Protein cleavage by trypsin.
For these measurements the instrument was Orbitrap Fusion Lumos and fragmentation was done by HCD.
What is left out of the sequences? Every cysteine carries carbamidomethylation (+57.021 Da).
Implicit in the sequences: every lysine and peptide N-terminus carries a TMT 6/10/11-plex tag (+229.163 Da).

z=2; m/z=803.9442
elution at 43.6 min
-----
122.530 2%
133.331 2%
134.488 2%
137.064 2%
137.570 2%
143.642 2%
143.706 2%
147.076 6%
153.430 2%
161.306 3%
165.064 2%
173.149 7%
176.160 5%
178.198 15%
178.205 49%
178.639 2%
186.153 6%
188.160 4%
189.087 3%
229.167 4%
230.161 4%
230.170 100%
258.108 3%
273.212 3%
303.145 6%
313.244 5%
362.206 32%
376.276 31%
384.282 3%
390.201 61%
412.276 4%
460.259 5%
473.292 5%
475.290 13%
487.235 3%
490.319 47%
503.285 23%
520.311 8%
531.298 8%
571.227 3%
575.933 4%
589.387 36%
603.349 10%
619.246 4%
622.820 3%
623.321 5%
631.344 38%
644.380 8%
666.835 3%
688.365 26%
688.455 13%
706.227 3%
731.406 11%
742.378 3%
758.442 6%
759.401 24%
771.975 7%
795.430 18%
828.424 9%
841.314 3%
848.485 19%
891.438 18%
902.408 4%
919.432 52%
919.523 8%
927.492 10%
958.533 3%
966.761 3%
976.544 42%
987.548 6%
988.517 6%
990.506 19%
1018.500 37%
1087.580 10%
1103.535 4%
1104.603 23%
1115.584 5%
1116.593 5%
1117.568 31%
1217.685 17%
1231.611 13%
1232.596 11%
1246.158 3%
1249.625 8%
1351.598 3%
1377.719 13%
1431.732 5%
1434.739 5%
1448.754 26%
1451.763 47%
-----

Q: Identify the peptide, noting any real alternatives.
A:
1. CLQGACVVNK [0.99]

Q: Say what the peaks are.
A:
230.170 → cleaved tag
362.206 → a1+
376.276 → y1+
390.201 → b1+
473.292 → y2-NH3+
475.290 → a2+
490.319 → y2+
503.285 → b2+
589.387 → y3+
603.349 → a3+
631.344 → b3+
688.365 → b4+
688.455 → y4+
731.406 → a5+
742.378 → b5-NH3+
759.401 → b5+
795.430 → precursor-NH3++
848.485 → y5+
891.438 → a6+
902.408 → b6-NH3+
919.432 → b6+
919.523 → y6+
976.544 → y7+
990.506 → a7+
1018.500 → b7+
1087.580 → y8-NH3+
1104.603 → y8+
1117.568 → b8+
1217.685 → y9+
1231.611 → b9+

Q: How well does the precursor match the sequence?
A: The theoretical m/z is 803.9441, which gives an error of +0.1 ppm.

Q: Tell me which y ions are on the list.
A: y1, y2, y3, y4, y5, y6, y7, y8 and y9.

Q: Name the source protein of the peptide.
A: Prolow-density lipoprotein receptor-related protein 1 (Lrp1, Q91ZX7), residues 4348 to 4357.